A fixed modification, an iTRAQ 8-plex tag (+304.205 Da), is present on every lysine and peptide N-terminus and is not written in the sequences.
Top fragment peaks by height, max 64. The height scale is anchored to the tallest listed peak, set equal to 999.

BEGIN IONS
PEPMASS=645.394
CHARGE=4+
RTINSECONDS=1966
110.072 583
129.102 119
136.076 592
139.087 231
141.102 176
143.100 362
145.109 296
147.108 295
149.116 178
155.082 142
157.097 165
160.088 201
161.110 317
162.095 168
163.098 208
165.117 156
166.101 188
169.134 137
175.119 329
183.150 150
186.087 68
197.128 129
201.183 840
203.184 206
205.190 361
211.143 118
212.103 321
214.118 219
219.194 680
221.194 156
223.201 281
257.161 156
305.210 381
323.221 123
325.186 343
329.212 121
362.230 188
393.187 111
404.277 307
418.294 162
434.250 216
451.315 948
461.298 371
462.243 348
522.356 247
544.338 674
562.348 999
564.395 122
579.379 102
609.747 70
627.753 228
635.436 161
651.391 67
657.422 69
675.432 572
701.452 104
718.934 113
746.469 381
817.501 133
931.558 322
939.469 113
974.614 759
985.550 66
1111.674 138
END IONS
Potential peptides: {"GVTIAAGGVLPNIHPELLAK": "99%"}
PTMs: only the fixed ones; Elemental formula: C104[13C]14H200N30[15N]2O31; Matched intensity: 45%
Assignments:
* 110.07 = immonium H
* 186.09 = int. AGG
* 214.12 = int. GGV
* 305.21 = cleaved tag
* 325.19 = int. LPN
* 362.23 = b1
* 451.32 = y1
* 461.30 = b2
* 462.24 = int. PNIH
* 522.36 = y2
* 544.34 = b3-H2O
* 562.35 = b3
* 635.44 = y3
* 657.42 = b4-H2O
* 675.43 = b4
* 746.47 = b5
* 817.50 = b6
* 931.56 = b8
* 974.61 = y6
* 1111.67 = y7

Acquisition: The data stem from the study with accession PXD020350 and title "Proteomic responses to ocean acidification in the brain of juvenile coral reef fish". The sample was prepared from Acanthochromis polyacanthus. Sample conditions: material: whole brain; time: juvenile, 5 weeks old; extract: protein, tryptic peptides, SCX fractionated; mixed channels: control and elevated CO2 (short-term, long-term, inter-generational) for sensitive and tolerant parental phenotypes. The enzyme used for digestion was trypsin. Measurements were performed with Q Exactive HF as the instrument.